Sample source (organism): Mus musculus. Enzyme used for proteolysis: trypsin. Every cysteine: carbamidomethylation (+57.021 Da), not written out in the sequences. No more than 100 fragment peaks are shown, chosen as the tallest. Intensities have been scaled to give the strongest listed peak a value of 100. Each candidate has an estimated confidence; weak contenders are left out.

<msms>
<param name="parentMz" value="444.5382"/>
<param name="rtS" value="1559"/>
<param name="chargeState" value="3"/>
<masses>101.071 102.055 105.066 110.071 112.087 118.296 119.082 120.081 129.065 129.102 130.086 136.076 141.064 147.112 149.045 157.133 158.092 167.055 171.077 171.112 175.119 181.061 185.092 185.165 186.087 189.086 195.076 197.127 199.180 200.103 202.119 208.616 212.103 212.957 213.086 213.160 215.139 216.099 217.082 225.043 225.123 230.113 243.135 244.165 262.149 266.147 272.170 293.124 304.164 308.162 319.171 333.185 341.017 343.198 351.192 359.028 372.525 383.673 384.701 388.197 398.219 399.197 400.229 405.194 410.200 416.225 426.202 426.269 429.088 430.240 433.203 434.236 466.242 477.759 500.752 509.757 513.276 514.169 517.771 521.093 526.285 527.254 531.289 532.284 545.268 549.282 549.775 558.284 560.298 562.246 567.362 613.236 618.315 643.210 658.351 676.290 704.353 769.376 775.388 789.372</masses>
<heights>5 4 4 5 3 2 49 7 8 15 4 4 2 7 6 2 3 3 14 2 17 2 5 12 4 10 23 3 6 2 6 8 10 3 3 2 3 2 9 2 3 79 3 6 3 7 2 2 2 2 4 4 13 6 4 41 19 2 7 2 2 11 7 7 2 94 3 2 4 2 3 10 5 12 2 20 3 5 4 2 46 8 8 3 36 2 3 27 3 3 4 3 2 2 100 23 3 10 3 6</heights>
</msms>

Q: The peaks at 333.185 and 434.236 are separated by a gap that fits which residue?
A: With a residue mass of 101.048, threonine (T) matches the gap of 101.051.

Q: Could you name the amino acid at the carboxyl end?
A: R, arginine.

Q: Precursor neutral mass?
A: Evaluating 3 × (m/z − 1.00728) gives 1330.593 Da.

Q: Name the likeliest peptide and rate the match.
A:
1) TCHDVTSPTGTR - high, 99%

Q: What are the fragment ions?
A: 175.12 -> y1; 333.19 -> y3; 434.24 -> y4; 531.29 -> y5; 266.15 -> y5 2+; 618.32 -> y6; 514.17 -> b4; 613.24 -> b5; 158.09 -> y1-NH3; 416.23 -> y4-H2O; 208.62 -> y4-H2O 2+; 513.28 -> y5-H2O; 527.25 -> y10-NH3 2+; 110.07 -> immonium H; 112.09 -> immonium R-NH3

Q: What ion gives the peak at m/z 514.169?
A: The peak at m/z 514.169 is assigned to b4, which represents the first 4 residues (TCHD), charge 1+.